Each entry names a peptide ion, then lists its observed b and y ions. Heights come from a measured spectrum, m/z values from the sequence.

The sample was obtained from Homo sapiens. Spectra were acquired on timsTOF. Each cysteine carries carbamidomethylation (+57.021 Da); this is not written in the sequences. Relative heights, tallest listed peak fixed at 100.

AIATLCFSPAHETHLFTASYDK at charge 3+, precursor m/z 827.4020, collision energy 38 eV
357.213   59% = b4
470.297   31% = b5
583.272   50% = y5
630.328   38% = b6
656.314   33% = y11^2
684.320   54% = y6
724.844   45% = y12^2
760.362   35% = y13^2
777.396   55% = b7
808.889   84% = y14^2
831.388   48% = y7
852.405   68% = y15^2
864.428   32% = b8
925.939   84% = y16^2
944.472   16% = y8
1005.954   72% = y17^2
1062.496   95% = y18^2
1113.020   46% = y19^2
1148.539   100% = y20^2
1182.579   7% = y10

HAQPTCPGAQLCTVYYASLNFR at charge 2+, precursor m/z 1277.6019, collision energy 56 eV
337.162   100% = b3
535.262   78% = b5
636.346   56% = y5
695.293   98% = b6
870.447   65% = y7
1033.510   10% = y8
1521.694   31% = b14

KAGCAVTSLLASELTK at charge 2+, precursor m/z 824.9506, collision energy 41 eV
248.160   30% = y2
361.245   61% = y3
417.191   36% = b4
488.229   42% = b5
490.287   14% = y4
577.319   27% = y5
587.297   18% = b6
648.356   42% = y6
688.345   38% = b7
761.440   100% = y7
888.461   37% = b9
961.556   13% = y9
1001.545   14% = b10
1072.582   34% = b11
1159.614   24% = b12
1161.672   5% = y11
1288.657   28% = b13
1401.741   13% = b14
1520.799   6% = y15